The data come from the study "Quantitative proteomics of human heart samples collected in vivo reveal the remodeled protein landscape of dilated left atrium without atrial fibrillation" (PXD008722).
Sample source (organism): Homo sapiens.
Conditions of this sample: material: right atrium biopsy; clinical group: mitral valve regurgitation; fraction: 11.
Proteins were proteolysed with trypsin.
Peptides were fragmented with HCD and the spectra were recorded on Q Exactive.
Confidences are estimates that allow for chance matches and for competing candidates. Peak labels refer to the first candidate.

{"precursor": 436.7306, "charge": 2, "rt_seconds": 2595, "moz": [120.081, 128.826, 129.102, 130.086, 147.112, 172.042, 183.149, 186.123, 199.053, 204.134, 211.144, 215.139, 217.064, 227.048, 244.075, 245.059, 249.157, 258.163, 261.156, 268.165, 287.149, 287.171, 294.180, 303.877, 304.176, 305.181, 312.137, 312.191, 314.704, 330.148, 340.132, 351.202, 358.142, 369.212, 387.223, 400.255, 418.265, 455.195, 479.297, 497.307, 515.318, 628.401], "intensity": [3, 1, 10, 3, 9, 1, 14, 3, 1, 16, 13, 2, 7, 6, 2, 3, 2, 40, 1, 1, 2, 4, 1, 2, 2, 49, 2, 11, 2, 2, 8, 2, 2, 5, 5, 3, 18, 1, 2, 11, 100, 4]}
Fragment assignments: 147.112 y1, 204.134 y2, 305.181 y3, 418.265 y4, 515.318 y5, 258.163 y5++, 628.401 y6, 314.704 y6++, 245.059 b2, 358.142 b3, 455.195 b4, 129.102 y1-H2O, 130.086 y1-NH3, 186.123 y2-H2O, 287.171 y3-H2O, 400.255 y4-H2O, 497.307 y5-H2O, 249.157 y5-H2O++, 227.048 b2-H2O, 340.132 b3-H2O, 217.064 a2, 330.148 a3, 183.149 LP-CO internal, 211.144 LP internal, 215.139 TL internal, 294.180 TLP-H2O internal, 312.191 TLP internal, 369.212 PLTG internal
Putative peptide: C[+39.9949]TLPLTGK
Match confidence: more likely than not